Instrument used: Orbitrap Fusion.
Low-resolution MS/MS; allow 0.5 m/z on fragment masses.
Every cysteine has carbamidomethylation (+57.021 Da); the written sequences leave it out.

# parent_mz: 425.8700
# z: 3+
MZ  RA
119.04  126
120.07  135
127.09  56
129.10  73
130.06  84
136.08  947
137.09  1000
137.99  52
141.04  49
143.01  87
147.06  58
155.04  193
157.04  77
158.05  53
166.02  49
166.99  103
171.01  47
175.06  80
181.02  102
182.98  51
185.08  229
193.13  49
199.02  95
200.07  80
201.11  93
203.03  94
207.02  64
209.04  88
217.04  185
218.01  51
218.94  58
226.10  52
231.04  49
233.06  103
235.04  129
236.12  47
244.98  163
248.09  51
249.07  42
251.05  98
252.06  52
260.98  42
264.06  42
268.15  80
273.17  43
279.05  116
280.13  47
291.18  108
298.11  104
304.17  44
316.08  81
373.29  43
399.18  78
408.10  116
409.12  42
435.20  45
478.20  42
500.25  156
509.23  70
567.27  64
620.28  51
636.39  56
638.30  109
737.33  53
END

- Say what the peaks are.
  imm(Y) = 136.08, y1-H2O = 137.09, y1 = 155.04, a2 = 251.05, y2-H2O = 273.17, b2 = 279.05, y2 = 291.18, b3 = 408.10, b3 iso1 = 409.12, y4 = 509.23, y5 or b5 = 638.30, y6 = 737.33

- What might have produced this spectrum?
  YDEMVESMK(+8.01)K(+8.01)
Certainty: 0.99

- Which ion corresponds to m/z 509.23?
  Peak m/z 509.23 -> y4: the last 4 residues (SMKK), charge 1+.